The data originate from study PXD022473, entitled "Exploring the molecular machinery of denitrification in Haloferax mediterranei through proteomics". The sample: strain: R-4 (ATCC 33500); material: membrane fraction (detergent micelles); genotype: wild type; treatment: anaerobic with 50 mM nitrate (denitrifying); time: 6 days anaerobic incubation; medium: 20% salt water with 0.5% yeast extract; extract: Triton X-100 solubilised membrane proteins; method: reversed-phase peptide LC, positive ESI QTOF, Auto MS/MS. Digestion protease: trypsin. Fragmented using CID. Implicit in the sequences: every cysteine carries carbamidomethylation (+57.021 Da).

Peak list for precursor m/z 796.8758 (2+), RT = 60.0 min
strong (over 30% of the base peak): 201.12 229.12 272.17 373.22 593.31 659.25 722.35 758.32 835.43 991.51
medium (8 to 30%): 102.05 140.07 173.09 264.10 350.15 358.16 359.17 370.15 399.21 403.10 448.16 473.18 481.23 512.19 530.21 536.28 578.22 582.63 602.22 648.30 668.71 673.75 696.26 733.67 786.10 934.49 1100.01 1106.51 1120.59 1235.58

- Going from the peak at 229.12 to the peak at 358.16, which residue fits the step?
  Gap 129.04: glutamate (E), residue mass 129.04.

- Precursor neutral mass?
  1591.737 Da. Working: subtract the proton mass 1.00728 from the m/z, then multiply by 2.

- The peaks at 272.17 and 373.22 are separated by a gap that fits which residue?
  Observed difference: 101.05. Matching residue: threonine (T). Residue mass: 101.05.

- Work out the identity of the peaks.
  272.17 y2 | 373.22 y3 | 536.28 y4 | 593.31 y5 | 722.35 y6 | 835.43 y7 | 934.49 y8 | 991.51 y9 | 1235.58 y11 | 229.12 b2 | 358.16 b3 | 473.18 b4 | 659.25 b6 | 758.32 b7 | 201.12 a2 | 102.05 immonium E

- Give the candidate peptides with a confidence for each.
  DLEDEGVIEGYTPR (confidence 0.99)

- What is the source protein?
  AsnC family transcriptional regulator (lrp, I3R177), residues 42 to 55.

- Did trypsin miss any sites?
  Count: 0.